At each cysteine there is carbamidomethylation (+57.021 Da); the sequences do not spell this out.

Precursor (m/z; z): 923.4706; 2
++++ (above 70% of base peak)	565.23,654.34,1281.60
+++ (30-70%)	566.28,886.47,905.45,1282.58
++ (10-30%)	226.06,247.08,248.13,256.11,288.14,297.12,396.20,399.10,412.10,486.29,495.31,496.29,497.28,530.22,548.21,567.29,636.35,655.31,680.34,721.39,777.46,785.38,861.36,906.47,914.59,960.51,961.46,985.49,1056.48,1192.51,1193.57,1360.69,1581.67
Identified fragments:
| m/z | ion |
|---|---|
| 256.11 | y2 +TK(+8) |
| 486.29 | y4 +TE |
| 654.34 | y6 +PA |
| 785.38 | y7 +M |
| 886.47 | y8 +T |
| 985.49 | y9 +V |
| 1056.48 | y10 +A |
| 1281.60 | y12 +PQ |
| 1581.67 | y15 +NAD |
| 565.23 | b5 |
| 861.36 | b8 +PQA |
| 960.51 | b9 +V |
| 1192.51 | b11 +TM |
| 1360.69 | b13 +PA |
| 636.35 | y6-H2O |
| 247.08 | b2-H2O |
| 548.21 | b5-NH3 |
| 914.59 | prec-H2O²⁺ |
| 566.28 | b5 M+1 |
| 655.31 | y6 M+1 |
| 1193.57 | b11 M+1 |
| 1282.58 | y12 M+1 |
Suggested sequence: K(+8)QNADPQAVTMPATETK(+8)
Confidence: confident
Competing matches: none
Modified residues: a heavy SILAC label on K1 and a heavy SILAC label on K17
Chemical formula: C64[13C]12H128N18[15N]4O28S
Calculated monoisotopic mass: 1844.9273 Da
Mass error: -0.4 ppm
Intensity explained: 70%
Organism: Homo sapiens
Precursor neutral mass: 1844.927 Da

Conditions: Origin (species): Homo sapiens. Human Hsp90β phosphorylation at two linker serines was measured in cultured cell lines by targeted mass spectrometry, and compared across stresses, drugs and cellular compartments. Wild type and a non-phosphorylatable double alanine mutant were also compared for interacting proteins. The spectra were recorded on Orbitrap Fusion. Fragment masses are of low resolution, good to about 0.5 m/z.